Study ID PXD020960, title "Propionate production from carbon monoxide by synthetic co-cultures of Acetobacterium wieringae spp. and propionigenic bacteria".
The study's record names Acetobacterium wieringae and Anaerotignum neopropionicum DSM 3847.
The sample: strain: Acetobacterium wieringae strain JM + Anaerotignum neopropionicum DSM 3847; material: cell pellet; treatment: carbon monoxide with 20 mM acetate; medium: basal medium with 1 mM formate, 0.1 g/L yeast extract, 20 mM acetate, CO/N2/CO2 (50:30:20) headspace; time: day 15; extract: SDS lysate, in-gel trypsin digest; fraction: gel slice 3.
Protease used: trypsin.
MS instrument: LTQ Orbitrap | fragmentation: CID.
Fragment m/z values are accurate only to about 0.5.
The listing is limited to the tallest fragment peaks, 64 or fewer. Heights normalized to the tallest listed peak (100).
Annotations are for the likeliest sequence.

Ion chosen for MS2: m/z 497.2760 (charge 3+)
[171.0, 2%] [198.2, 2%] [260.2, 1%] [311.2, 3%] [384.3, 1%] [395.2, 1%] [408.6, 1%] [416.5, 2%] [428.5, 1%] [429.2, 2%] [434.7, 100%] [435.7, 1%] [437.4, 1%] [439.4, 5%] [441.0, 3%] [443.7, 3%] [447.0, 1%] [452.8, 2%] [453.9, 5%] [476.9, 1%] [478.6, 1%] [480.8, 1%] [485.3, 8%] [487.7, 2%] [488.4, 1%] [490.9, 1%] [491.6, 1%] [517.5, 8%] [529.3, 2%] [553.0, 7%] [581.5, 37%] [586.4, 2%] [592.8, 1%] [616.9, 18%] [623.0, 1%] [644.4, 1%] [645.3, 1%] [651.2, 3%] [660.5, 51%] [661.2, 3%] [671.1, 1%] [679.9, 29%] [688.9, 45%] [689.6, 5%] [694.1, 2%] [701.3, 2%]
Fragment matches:
529.3  y4
443.7  y7(2+) +NDK
517.5  y8(2+) +F
553.0  y9(2+) +A
581.5  y10(2+) +G
616.9  y11(2+) +A
660.5  y12(2+) +S
688.9  y13(2+) +G
171.0  b2 +IG
679.9  y13-H2O(2+)
311.2  b4-H2O
586.4  b7-H2O
434.7  y7-H2O(2+) or y12-H2O(3+)
Best hit: IGSAGAFNDKLQLR
Match confidence: high
PTMs: none; Molecular formula: C65H108N20O20; Precursor error: +0.9 ppm; Share of listed intensity explained: 82%; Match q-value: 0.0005; Taxon: Anaerotignum neopropionicum; Residues the ladder does not order: N8-K10, L11-R14